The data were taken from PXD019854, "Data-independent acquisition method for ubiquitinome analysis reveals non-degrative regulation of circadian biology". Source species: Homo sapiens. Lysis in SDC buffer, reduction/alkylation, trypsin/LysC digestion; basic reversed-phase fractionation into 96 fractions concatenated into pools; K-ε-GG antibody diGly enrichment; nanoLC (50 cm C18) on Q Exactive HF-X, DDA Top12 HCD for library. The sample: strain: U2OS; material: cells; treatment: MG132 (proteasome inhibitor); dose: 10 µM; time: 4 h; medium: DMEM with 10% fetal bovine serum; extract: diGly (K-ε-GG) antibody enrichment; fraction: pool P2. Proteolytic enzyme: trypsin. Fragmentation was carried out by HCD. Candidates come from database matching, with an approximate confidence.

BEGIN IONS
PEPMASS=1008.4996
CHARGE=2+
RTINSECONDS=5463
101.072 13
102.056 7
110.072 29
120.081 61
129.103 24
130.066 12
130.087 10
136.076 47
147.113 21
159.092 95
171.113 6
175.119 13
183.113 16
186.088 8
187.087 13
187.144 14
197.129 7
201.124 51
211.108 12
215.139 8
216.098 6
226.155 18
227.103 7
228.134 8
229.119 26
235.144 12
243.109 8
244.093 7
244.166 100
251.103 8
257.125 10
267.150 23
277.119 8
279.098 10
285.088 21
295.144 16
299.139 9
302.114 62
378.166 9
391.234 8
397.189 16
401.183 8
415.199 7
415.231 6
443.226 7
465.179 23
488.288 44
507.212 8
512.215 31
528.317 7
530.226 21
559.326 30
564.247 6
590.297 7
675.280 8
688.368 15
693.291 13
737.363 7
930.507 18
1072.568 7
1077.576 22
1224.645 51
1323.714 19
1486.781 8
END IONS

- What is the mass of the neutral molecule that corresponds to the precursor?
  2014.985 Da, i.e. (m/z − 1.00728) × 2.

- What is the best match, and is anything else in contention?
  EVWDYVFFK(gg)EAPFPK
ID confidence: near certain, 99%

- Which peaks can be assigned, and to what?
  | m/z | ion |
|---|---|
| 147.113 | y1 +K |
| 244.166 | y2 +P |
| 391.234 | y3 +F |
| 488.288 | y4 +P |
| 559.326 | y5 +A |
| 688.368 | y6 +E |
| 930.507 | y7 +K(gg) |
| 1077.576 | y8 +F |
| 1224.645 | y9 +F |
| 1323.714 | y10 +V |
| 1486.781 | y11 +Y |
| 229.119 | b2 +EV |
| 415.199 | b3 +W |
| 530.226 | b4 +D |
| 693.291 | b5 +Y |
| 129.103 | y1-H2O |
| 130.087 | y1-NH3 |
| 226.155 | y2-H2O |
| 211.108 | b2-H2O |
| 397.189 | b3-H2O |
| 512.215 | b4-H2O |
| 675.280 | b5-H2O |
| 102.056 | a1 |
| 201.124 | a2 |
| 251.103 | DY-CO internal |
| 267.150 | FF-CO internal |
| 279.098 | DY internal |
| 295.144 | FF internal |
| 302.114 | WD internal |
| 378.166 | DYV internal |
| 401.183 | VWD internal |
| 443.226 | K(gg)EA internal |
| 465.179 | WDY internal |
| 564.247 | VWDY internal |
| 590.297 | FK(gg)EA internal |
| 120.081 | imm. F |
| 136.076 | imm. Y |
| 159.092 | imm. W |

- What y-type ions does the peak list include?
  y1, y2, y3, y4, y5, y6, y7, y8, y9, y10 and y11.